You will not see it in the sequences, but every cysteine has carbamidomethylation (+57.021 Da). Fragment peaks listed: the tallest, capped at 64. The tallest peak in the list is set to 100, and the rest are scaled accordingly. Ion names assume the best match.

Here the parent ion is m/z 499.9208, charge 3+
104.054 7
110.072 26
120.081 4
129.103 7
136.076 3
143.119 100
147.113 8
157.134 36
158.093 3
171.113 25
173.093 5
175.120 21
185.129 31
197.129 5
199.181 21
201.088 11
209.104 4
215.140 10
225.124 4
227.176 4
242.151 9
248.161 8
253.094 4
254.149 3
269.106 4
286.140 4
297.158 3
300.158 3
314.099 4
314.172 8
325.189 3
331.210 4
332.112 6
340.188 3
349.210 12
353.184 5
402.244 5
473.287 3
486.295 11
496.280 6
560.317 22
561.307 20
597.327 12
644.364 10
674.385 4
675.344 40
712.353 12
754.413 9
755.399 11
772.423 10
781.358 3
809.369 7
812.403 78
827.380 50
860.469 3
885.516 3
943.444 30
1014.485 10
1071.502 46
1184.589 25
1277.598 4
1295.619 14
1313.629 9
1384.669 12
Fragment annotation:
* 175.120 = y1
* 331.210 = y3
* 402.244 = y4
* 473.287 = y5
* 560.317 = y6
* 675.344 = y7
* 812.403 = y8
* 943.444 = y9
* 1014.485 = y10
* 1071.502 = y11
* 1184.589 = y12
* 1313.629 = y13
* 1384.669 = y14
* 185.129 = b2
* 314.172 = b3
* 158.093 = y1-NH3
* 1295.619 = y13-H2O
* 157.134 = a2
* 143.119 = LG-CO internal
* 171.113 = LG internal
* 173.093 = AE-CO internal
* 201.088 = AE internal
* 242.151 = LGA internal
* 253.094 = HD internal
* 269.106 = MH internal
* 300.158 = ELG internal
* 104.054 = M immonium
* 110.072 = H immonium
Proposed peptide: LAELGAMHDSAAGVR [almost certain]
Precursor error: +0.0 ppm
Explained intensity: 67%
Bonds covered: 13 of 14
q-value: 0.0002
Protein's organism: Streptomyces rimosus
Residues the ladder does not order: G13-V14

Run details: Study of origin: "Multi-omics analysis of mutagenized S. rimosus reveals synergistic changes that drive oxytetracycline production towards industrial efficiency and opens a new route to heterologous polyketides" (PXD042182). Sample: Streptomyces rimosus subsp. rimosus. Sample conditions: material: cells. Cleavage enzyme: trypsin. Instrument | Q Exactive HF. Processing: isotope clusters collapsed and converted to charge 1; other peaks left as measured.